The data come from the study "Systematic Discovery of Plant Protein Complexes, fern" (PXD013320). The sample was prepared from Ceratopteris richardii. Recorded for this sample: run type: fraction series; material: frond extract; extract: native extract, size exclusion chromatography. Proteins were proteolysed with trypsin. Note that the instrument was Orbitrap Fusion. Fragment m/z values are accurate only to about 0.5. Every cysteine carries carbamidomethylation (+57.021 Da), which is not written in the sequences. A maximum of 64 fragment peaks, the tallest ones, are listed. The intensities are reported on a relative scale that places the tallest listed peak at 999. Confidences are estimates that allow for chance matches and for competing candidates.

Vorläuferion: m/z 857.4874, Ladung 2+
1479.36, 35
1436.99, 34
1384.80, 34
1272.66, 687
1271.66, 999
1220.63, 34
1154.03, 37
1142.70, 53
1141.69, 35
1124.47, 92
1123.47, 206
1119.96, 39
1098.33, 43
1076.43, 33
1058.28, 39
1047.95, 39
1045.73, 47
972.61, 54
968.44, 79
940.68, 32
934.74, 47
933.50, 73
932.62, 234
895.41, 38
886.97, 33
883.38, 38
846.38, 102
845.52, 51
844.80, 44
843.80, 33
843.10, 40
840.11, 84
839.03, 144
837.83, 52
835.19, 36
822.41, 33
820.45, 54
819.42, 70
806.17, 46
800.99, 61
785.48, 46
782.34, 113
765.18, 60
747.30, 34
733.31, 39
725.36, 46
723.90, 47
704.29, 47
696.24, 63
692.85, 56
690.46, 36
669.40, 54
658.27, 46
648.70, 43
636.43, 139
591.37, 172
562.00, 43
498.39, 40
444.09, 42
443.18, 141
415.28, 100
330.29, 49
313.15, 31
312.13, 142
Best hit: LSEIPEILEVPLFSK, very strong, 99%
Formula: C81H132N16O24 | Intensity explained: 65% | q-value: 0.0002 | Source protein: Adenylosuccinate lyase (KP509_35G009800, A0A8T2QD41) | Residues: 130-144 | Organism: Ceratopteris richardii | Neutral mass: 1712.960 Da
Matched peaks: b3-H2O = 312.13 | b3 = 330.29 | a4 = 415.28 | b4 = 443.18 | b4 iso1 = 444.09 | y5 = 591.37 | y11^2+ = 636.43 | b6 = 669.40 | y6 = 690.46 | y12^2+ = 692.85 | b7 = 782.34 | y14^2+ = 800.99 | y7 = 819.42 | b8 = 895.41 | y8 = 932.62 | y8 iso1 = 933.50 | y9 = 1045.73 | b10 = 1123.47 | b10 iso1 = 1124.47 | b11 = 1220.63 | y11 = 1271.66 | y11 iso1 = 1272.66 | y12 = 1384.80